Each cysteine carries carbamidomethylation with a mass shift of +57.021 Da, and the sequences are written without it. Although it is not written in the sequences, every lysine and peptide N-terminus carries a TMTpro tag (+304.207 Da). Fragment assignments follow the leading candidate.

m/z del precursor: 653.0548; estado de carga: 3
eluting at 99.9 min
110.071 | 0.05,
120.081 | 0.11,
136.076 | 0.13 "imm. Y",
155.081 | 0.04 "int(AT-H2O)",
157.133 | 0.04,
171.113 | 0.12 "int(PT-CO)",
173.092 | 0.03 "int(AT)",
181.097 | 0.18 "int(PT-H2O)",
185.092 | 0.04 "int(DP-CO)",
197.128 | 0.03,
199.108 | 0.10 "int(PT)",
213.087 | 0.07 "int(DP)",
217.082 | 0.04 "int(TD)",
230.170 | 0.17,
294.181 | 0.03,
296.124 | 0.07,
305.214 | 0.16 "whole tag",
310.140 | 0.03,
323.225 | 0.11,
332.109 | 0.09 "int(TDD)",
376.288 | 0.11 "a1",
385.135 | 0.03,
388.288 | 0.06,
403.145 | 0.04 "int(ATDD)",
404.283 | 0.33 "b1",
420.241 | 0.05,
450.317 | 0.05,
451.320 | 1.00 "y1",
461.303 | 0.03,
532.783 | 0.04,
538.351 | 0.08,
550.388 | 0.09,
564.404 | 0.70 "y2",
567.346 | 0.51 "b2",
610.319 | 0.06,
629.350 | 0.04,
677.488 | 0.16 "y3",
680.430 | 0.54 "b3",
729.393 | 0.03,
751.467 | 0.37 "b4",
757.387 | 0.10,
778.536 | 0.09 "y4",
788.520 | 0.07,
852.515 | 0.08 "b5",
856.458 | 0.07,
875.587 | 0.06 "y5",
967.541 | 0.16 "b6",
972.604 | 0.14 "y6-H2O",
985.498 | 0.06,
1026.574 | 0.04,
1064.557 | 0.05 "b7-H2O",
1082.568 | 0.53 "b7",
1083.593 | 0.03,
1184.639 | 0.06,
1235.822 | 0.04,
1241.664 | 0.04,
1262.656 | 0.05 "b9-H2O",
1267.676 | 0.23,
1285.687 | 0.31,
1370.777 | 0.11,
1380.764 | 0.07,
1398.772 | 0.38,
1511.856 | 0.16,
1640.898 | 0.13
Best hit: VYLATDDPTLLK
Match probability: 99%
Modified residues: only the fixed ones
Formula: C78[13C]14H151N15[15N]4O26
Calculated mass: 1956.1429 Da
Precursor mass error: -0.2 ppm
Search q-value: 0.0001
Protein's organism: Mus musculus
Precursor neutral mass: 1956.143 Da

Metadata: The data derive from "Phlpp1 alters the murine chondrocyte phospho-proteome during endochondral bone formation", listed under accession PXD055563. The specimen is from Mus musculus. Cell lysis in SDS/TEAB, S-trap trypsin digestion, TMTpro labelling, basic pH fractionation into 12 concatenated fractions; part analysed as total proteome, rest Fe-NTA phosphopeptide enriched; nanoLC C18 120 min gradient, Orbitrap Eclipse DDA. Peptides were produced with trypsin as the protease.